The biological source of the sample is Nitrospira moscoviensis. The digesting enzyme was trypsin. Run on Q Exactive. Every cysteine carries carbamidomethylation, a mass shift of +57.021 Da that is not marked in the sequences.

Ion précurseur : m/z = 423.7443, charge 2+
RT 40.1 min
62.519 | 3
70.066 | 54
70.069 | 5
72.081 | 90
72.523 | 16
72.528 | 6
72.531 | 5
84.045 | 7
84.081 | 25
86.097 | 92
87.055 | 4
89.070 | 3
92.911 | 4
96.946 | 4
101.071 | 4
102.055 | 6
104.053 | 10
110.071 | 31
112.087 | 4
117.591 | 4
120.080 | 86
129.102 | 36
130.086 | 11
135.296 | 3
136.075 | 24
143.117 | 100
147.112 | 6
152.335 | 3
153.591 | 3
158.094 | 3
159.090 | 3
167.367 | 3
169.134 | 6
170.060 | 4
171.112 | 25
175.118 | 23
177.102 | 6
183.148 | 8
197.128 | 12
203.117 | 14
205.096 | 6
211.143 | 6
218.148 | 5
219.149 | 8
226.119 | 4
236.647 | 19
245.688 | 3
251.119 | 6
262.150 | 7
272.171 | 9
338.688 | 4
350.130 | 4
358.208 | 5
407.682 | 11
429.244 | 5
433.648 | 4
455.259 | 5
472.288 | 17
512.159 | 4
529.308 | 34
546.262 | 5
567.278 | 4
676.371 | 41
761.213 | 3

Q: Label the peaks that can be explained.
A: 175.118 (y1 +R) | 262.150 (y2 +S) | 472.288 (y4 +PL) | 236.647 (y4^2) | 529.308 (y5 +G) | 676.371 (y6 +F) | 338.688 (y6^2) | 171.112 (b2 +AV) | 158.094 (y1-NH3) | 358.208 (y3-NH3) | 455.259 (y4-NH3) | 143.117 (a2) | 177.102 (internal FG-CO) | 183.148 (internal PL-CO) | 205.096 (internal FG) | 211.143 (internal PL) | 70.066 (imm P) | 72.081 (imm V) | 86.097 (imm L/I) | 112.087 (imm R-NH3) | 120.080 (imm F)

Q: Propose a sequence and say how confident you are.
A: AVFGPLSR
Conf.: very strong

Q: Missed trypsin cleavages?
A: It has none.

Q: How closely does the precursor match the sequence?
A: Calculated m/z: 423.7452; error: -2.2 ppm.

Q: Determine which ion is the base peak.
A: Ion: a2. m/z: 143.117. Corresponds to the first 2 residues (AV), charge 1+, minus CO.